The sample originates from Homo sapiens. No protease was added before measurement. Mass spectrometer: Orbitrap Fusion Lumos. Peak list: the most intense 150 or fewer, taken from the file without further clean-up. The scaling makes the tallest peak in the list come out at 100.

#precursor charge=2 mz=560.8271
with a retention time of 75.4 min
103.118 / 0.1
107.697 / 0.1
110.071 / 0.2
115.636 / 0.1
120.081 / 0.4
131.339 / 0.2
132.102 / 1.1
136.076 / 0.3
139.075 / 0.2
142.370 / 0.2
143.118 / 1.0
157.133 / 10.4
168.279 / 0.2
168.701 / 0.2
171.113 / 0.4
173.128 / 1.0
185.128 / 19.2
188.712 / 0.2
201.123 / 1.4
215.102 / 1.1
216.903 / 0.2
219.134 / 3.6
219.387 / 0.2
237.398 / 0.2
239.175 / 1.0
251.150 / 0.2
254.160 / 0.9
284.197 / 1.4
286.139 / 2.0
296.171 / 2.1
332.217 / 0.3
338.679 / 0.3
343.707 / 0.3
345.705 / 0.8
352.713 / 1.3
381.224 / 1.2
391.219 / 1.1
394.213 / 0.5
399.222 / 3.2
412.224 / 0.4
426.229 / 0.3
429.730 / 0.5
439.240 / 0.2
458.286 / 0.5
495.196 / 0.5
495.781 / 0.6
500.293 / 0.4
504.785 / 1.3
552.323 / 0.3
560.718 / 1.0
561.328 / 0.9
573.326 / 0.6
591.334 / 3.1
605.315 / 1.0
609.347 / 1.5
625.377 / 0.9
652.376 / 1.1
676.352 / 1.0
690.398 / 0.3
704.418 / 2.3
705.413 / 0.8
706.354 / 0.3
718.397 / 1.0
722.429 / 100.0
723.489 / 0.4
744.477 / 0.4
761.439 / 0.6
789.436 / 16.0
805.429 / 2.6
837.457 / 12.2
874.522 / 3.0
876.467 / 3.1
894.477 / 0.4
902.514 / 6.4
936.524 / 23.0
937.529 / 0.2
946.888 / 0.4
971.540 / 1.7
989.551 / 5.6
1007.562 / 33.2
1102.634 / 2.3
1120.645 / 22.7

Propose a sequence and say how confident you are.
IAVDPRHLSL (0.99)

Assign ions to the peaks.
  110.071 Imm-H
  132.102 y1
  143.118 internal-AV-CO
  157.133 a2
  171.113 internal-AV
  185.128 b2
  201.123 y2-H2O
  215.102 internal-VD
  219.134 y2
  251.150 internal-HL
  254.160 internal-PR
  284.197 b3
  286.139 internal-AVD
  332.217 y3
  352.713 y6-H2O^2
  391.219 internal-PRH
  399.222 b4
  591.334 internal-PRHLS
  625.377 y5
  652.376 b6
  704.418 y6-H2O
  722.429 y6
  761.439 a7
  789.436 b7
  837.457 y7
  874.522 a8
  902.514 b8
  936.524 y8
  937.529 y8 isotope
  971.540 b9-H2O
  989.551 b9
  1007.562 y9
  1120.645 precursor

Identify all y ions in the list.
y1, y2, y3, y5, y6, y7, y8 and y9.